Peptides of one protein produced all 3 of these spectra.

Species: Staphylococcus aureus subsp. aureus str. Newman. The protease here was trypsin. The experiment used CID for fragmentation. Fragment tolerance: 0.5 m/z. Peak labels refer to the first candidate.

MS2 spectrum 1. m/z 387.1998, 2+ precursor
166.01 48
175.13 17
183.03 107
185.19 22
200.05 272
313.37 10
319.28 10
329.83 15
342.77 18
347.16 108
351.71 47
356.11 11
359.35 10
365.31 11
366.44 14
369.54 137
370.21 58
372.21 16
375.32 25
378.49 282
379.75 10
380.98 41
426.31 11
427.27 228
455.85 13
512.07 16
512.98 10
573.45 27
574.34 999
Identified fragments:
- y1, 185.19
- y3, 370.21
- y4, 427.27
- y5, 574.34
- y6^2, 351.71
- b2, 200.05
- b3, 347.16
- b2-NH3, 183.03
- precursor-H2O^2, 378.49
Best match: AQFGGQR[Label:13C(6)15N(4)]
Estimated confidence: near certain

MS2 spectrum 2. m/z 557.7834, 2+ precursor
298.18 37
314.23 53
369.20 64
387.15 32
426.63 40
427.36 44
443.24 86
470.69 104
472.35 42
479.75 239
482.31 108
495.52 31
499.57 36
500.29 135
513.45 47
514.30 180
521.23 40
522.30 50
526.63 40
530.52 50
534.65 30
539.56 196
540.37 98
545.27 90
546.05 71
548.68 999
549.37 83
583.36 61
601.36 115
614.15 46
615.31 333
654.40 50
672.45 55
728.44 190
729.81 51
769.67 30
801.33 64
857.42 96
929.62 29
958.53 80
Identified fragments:
- y2, 314.23
- y3, 443.24
- y4, 514.30
- y5, 615.31
- y6, 728.44
- y7, 857.42
- y8, 958.53
- y8^2, 479.75
- b4, 387.15
- b5, 500.29
- b6, 601.36
- b7, 672.45
- b8, 801.33
- b4-H2O, 369.20
- b5-H2O, 482.31
- b6-H2O, 583.36
- b7-H2O, 654.40
- a5, 472.35
- precursor-H2O^2, 548.68
Best match: GVTELTAEER[Label:13C(6)15N(4)]
Estimated confidence: near certain

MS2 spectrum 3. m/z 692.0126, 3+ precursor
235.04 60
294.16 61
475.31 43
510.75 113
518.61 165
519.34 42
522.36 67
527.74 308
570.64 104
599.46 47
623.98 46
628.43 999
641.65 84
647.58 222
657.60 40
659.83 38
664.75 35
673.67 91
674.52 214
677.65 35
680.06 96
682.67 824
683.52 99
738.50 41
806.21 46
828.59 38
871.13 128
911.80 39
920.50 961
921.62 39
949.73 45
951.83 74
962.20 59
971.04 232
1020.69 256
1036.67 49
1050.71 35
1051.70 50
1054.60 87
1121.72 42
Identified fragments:
- y2, 235.04
- y5, 599.46
- y7, 828.59
- y9, 1054.60
- y9^2, 527.74
- y14^2, 806.21
- b8, 949.73
- b8^2, 475.31
- b9, 1020.69
- b9^2, 510.75
- b11^2, 623.98
- b12^2, 674.52
- b13^2, 738.50
- b15^2, 871.13
- b17^2, 971.04
- y9-H2O, 1036.67
- b17-H2O^2, 962.20
Best match: K[Label:13C(6)15N(2)]VDLQQNDAPETQK[Label:13C(6)15N(2)]EVTD
Estimated confidence: near certain

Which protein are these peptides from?
DNA-directed RNA polymerase subunit beta (rpoB, A6QEJ4).

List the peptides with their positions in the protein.
GVTELTAEER (849-858), AQFGGQR (1068-1074), KVDLQQNDAPETQKEVTD (1166-1183).

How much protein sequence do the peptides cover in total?
35/1183 residues (3%).